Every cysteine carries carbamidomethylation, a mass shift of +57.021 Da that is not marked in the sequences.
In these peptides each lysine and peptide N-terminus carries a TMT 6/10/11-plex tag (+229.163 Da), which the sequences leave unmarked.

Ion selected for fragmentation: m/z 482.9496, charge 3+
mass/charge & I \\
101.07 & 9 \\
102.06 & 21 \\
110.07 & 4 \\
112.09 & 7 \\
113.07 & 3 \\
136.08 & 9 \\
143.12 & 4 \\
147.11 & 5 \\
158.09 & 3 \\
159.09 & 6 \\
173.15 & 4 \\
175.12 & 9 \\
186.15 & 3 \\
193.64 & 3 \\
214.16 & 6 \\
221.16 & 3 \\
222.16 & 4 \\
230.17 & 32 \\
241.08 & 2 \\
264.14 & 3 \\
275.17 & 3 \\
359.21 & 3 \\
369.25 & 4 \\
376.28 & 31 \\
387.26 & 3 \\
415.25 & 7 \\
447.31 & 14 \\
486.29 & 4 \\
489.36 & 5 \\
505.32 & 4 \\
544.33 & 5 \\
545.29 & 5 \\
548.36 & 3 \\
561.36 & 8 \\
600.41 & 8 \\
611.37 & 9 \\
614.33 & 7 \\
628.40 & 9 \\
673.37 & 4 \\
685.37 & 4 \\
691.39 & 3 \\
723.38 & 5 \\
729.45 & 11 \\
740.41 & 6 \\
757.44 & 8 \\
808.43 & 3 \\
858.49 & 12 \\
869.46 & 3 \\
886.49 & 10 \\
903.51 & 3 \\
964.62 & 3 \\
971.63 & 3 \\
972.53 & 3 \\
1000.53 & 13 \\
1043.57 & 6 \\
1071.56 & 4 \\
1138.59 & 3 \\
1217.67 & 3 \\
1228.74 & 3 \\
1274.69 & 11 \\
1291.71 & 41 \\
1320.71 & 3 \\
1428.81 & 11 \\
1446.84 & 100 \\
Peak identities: 376.28 y1+ +K, 447.31 y2+ +A, 561.36 y3+ +N, 193.64 b1++ +R, 628.40 b3+ +LE, 757.44 b4+ +E, 886.49 b5+ +E, 1000.53 b6+ +N, 1071.56 b7+ +A, 544.33 y3-NH3+, 673.37 y4-NH3+, 1043.57 y7-H2O+, 611.37 b3-NH3+, 740.41 b4-NH3+, 869.46 b5-NH3+, 600.41 a3+, 729.45 a4+, 858.49 a5+, 972.53 a6+, 1446.84 precursor+, 102.06 immonium E, 112.09 immonium R-NH3, 230.17 whole tag
Candidate: RLEEENAK (0.99)
Modified residues: only the fixed ones
Mass error: +1.8 ppm
Matched intensity: 60%
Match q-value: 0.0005
Protein match: C-terminal processing peptidase-3, periplasmic (ctp, Q0KET9)
Position in protein: 427-434
Species: Cupriavidus necator
Order taken from the database: L2-E3

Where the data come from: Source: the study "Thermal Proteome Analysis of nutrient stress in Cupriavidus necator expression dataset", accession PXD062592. Organism of origin: Cupriavidus necator H16. Experimental condition: strain: H16; material: cells. Protease: trypsin. Measurements were performed with Q Exactive as the instrument. The peak lists were processed by MaxQuant, which moves fragments of known charge to their 1+ m/z.